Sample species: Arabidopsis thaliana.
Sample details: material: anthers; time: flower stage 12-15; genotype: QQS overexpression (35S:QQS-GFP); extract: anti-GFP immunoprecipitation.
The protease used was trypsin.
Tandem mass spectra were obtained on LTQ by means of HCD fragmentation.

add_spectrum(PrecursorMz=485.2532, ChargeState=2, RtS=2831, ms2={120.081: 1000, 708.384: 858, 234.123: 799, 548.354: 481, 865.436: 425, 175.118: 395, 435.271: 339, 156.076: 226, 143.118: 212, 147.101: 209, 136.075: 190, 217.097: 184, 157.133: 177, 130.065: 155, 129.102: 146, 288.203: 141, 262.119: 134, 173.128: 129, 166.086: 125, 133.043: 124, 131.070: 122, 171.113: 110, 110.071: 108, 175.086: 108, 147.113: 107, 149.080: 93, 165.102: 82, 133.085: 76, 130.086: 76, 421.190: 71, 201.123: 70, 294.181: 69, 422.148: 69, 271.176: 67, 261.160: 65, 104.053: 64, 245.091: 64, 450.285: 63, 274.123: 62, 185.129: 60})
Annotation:
y1+	175.118
y2+	288.203
y3+	435.271
y4+	548.354
y5+	708.384
b2+	262.119
b3+	422.148
y2-NH3+	271.176
b2-NH3+	245.091
a2+	234.123
internal LF	261.160
internal C(cam)L	274.123
internal FC(cam)L	421.190
F immonium	120.081
C(cam) immonium	133.043
Sequences that fit:
1. NFC(cam)LFLR [99%]
Modifications: carbamidomethylation on C3
Calculated monoisotopic mass: 968.4902 Da
Explained intensity: 58%
Bond coverage: 5 of 6
Precursor neutral mass: 968.492 Da
Order not fixed by the main ion series: N1-F2